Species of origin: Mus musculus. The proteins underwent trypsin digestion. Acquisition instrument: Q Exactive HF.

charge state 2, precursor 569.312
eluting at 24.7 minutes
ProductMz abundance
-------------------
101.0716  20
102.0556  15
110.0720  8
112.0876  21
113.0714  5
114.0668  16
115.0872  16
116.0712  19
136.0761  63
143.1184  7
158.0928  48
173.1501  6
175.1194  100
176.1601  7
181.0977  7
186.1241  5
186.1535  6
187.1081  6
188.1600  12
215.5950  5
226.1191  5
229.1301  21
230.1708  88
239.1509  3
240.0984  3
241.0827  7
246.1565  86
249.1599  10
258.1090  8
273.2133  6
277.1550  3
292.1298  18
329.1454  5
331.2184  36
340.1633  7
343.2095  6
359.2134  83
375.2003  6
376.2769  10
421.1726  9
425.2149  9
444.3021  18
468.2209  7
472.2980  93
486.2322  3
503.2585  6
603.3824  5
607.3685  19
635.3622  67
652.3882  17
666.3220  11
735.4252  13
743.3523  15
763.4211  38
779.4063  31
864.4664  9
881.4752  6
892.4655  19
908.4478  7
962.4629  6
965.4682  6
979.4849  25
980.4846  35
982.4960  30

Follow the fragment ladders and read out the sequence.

The precursor at m/z 569.312 with charge 2+ has a neutral mass of 1136.609 Da.

y ladder, starting at 19.018 for water plus a proton, read from the C-terminus:
y1 175.1194: +156.1016 = R
y2 246.1565: +71.0371 = A
y3 375.2003: +129.0438 = E
y4 503.2585: +128.0582 = Q
y5 666.3220: +163.0635 = Y
y6 779.4063: +113.0843 = L/I
From the last y ion up to MH+: 358.21 = E with the terminal +229.16

b ions: N-terminus first, starting mass one proton (1.007):
b1 359.2134: +358.2061 = E with the terminal +229.16
b2 472.2980: +113.0846 = L/I
b3 635.3622: +163.0642 = Y
b4 763.4211: +128.0589 = Q
b5 892.4655: +129.0444 = E
Step from the final b ion to the whole peptide (MH+ - H2O): 227.14 = perhaps A + R, or L/I + N, or Q + V (order unknown)

With a calculated mass of 1136.603 Da, (tmt)-ELYQEAR is the matched peptide. These steps cannot tell L from I.

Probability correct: 0.99
Interpreted peaks: 101.0716 is imm. Q, 102.0556 is imm. E, 112.0876 is imm. R-NH3, 136.0761 is imm. Y, 158.0928 is y1-NH3, 175.1194 is y1, 229.1301 is y2-NH3, 230.1708 is intact tag, 240.0984 is internal QE-H2O, 246.1565 is y2, 249.1599 is internal LY-CO, 258.1090 is internal QE, 277.1550 is internal LY, 292.1298 is internal YQ, 329.1454 is internal QEA, 331.2184 is a1, 359.2134 is b1, 375.2003 is y3, 421.1726 is internal YQE, 444.3021 is a2, 472.2980 is b2, 486.2322 is y4-NH3, 503.2585 is y4, 607.3685 is a3, 635.3622 is b3, 666.3220 is y5, 735.4252 is a4, 763.4211 is b4, 779.4063 is y6, 864.4664 is a5, 892.4655 is b5